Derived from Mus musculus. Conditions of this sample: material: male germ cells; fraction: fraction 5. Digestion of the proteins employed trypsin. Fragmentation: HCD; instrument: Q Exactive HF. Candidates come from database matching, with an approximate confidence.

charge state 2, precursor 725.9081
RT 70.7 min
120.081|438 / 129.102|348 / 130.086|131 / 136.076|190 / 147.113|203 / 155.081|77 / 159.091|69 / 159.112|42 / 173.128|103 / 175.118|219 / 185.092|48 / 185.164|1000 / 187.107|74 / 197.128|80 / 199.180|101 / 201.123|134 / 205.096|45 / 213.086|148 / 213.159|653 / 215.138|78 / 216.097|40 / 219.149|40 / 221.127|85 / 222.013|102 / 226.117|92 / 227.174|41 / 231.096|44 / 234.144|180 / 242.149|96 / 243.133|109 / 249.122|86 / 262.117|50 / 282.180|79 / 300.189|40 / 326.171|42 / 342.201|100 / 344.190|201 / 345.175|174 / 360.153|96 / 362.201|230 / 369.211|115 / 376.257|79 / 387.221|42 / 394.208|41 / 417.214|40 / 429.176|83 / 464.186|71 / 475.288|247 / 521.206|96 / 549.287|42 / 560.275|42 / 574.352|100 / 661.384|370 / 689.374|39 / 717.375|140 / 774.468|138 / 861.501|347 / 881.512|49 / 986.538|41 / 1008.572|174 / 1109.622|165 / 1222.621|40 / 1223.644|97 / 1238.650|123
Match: VLETFSISVIQSK - 0.99
PTMs: none; Precursor mass error: -4.3 ppm; Share of listed intensity explained: 74%; Bond coverage: 11 of 12; Organism: Mus musculus; Precursor neutral mass: 1449.802 Da
Identified fragments: 147.113 y1, 234.144 y2, 362.201 y3, 475.288 y4, 574.352 y5, 661.384 y6, 774.468 y7, 861.501 y8, 1008.572 y9, 1109.622 y10, 1238.650 y11, 213.159 b2, 342.201 b3, 129.102 y1-H2O, 130.086 y1-NH3, 344.190 y3-H2O, 345.175 y3-NH3, 185.164 a2, 159.112 int(SV-CO), 173.128 int(SI-CO), 187.107 int(SV), 201.123 int(SI), 213.086 int(ET-H2O), 215.138 int(LE-CO), 216.097 int(QS), 221.127 int(TF-CO), 231.096 int(ET), 242.149 int(IQ), 243.133 int(LE), 249.122 int(TF), 282.180 int(ISV-H2O), 300.189 int(ISV), 387.221 int(SISV), 120.081 Imm-F